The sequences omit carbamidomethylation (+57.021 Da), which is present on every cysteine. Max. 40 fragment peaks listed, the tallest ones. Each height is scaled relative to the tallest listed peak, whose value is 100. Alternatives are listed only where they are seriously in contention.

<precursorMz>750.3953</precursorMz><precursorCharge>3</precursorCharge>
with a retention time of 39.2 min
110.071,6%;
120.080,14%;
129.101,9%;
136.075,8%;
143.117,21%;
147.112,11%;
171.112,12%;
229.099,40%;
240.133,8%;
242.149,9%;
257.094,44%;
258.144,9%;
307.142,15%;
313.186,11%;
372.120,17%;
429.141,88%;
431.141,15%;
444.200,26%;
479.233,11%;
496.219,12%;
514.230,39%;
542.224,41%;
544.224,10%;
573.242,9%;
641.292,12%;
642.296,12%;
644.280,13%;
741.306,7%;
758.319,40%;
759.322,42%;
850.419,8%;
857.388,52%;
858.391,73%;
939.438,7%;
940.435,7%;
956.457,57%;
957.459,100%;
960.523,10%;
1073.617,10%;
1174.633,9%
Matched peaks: 147.112 y1 | 850.419 y10 | 1174.633 b11 | 129.101 y1-H2O | 120.080 Imm-F
Ranking:
- ASFAGLRPLFNPQATGSAGSTAK [60%]

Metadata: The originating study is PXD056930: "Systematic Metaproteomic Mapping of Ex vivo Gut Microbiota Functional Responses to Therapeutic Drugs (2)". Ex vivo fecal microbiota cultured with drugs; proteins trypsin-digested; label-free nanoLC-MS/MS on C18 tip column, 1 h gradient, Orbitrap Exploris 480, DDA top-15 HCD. Recorded for this sample: organism: human gut metagenome; material: feces (ex vivo cultured gut microbiota). For digestion, trypsin was used. Spectra from Orbitrap Exploris 480, fragmentation method HCD.